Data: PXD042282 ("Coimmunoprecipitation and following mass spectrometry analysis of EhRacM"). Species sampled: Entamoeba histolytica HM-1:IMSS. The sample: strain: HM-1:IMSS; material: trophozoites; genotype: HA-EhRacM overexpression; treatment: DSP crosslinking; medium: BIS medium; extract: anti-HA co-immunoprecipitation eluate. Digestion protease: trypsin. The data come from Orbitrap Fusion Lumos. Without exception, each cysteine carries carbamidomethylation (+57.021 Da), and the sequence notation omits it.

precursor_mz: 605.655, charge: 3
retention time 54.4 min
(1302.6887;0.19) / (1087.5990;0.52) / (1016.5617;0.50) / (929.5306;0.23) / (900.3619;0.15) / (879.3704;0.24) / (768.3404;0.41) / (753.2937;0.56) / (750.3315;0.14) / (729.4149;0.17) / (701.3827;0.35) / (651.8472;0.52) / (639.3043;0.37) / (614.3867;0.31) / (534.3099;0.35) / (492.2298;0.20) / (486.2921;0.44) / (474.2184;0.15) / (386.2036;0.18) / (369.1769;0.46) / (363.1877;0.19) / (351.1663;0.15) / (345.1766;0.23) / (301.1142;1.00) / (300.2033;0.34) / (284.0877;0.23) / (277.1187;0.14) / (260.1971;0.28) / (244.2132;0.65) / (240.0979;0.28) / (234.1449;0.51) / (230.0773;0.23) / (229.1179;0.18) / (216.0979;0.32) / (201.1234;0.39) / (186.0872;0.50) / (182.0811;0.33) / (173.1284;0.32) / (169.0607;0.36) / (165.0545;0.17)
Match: ANDIVSQASSLDKPELK
Match confidence: very strong
Modifications: none
Chemical formula: C77H131N21O29
Theoretical neutral mass: 1813.9422 Da
Matched intensity: 55%
Bonds covered: 11 of 16
Observed mass: 1813.943 Da
Order not shown by the fragments: A1-N2, S6-Q7, S10-L11, P14-E15, L16-K17
Labelled peaks: b2-17 (169.0607); int(SL-28) (173.1284); b2 (186.0872); int(SL) (201.1234); int(SQ) (216.0979); int(DI) (229.1179); int(ND) (230.0773); y2 (260.1971); b3-17 (284.0877); b3 (301.1142); int(VSQA) (386.2036); y4 (486.2921); y5 (614.3867); y12(2+) (651.8472); y13(2+) (701.3827); y6 (729.4149); y8 (929.5306); y9 (1016.5617); y10 (1087.5990); y12 (1302.6887)